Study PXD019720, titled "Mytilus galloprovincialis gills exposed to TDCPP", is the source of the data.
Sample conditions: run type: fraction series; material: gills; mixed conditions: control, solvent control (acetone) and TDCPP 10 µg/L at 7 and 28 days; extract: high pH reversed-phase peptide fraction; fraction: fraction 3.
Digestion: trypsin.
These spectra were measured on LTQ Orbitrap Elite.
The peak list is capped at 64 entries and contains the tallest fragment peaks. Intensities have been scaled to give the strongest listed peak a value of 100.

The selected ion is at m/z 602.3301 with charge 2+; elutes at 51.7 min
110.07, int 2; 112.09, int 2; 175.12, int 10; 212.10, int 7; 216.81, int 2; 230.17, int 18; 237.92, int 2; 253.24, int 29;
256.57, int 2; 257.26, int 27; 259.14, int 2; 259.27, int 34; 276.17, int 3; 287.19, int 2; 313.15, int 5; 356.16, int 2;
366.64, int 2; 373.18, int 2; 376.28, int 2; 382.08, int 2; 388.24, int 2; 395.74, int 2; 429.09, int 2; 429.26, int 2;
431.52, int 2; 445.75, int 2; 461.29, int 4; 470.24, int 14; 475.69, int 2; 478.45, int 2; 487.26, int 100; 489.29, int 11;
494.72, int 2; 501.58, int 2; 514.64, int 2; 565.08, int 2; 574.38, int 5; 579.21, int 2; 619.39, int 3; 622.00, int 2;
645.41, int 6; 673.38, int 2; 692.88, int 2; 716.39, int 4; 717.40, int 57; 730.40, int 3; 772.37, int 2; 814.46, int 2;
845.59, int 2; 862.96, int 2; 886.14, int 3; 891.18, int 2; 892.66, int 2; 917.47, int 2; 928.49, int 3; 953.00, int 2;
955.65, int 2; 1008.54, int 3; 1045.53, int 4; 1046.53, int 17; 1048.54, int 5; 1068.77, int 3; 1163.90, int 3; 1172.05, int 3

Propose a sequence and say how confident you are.
[+229.1629]-GTTLDPNTR
Posterior probability: 99%

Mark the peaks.
112.09  immonium R-NH3
175.12  y1
212.10  int. PN
230.17  cleaved tag
259.14  y2-NH3
276.17  y2
287.19  b1
313.15  int. PNT
373.18  y3-NH3
388.24  b2
461.29  a3
470.24  y4-NH3
487.26  y4
489.29  b3
717.40  b5
814.46  b6
917.47  y8
928.49  b7

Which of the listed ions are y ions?
y1, y2, y4 and y8.

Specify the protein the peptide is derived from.
Hydrocephalus-inducing protein (MGAL_10B001157, A0A8B6GDL3), residues 1155 to 1163.

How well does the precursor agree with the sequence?
The m/z should be 602.3302 in theory, so the error is -0.1 ppm.

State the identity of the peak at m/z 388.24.
Peak at m/z 388.24, assigned b2: the first 2 residues (GT), charge 1+.